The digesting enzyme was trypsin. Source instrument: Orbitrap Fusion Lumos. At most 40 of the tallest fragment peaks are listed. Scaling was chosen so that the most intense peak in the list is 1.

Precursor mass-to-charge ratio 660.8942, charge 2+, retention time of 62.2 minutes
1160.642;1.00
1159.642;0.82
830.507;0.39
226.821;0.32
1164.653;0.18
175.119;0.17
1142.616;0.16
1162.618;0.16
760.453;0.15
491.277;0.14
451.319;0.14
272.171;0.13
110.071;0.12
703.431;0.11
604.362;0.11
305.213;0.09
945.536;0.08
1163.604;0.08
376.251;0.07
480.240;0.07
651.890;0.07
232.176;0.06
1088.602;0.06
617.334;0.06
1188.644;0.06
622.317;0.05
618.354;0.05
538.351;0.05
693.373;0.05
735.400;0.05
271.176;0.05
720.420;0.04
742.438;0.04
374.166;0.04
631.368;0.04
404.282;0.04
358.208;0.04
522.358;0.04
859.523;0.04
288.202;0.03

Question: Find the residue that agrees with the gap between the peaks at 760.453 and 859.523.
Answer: A gap of 99.070 fits valine (V), residue mass 99.068.

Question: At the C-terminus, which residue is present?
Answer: R = arginine.

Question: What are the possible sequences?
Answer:
1. [TMTpro]-ADIVGVSSLR (confidence 99%)

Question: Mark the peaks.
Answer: 175.119: y1, 271.176: y2-17, 288.202: y2, 305.213: whole tag, 358.208: y3-17, 376.251: b1, 491.277: b2, 604.362: b3, 618.354: y6, 651.890: precursor-18^2, 703.431: b4, 742.438: b5-18, 760.453: b5, 830.507: y8, 859.523: b6, 945.536: y9

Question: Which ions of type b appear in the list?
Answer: b1, b2, b3, b4, b5 and b6.

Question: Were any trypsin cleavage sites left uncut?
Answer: Missed cleavages: none.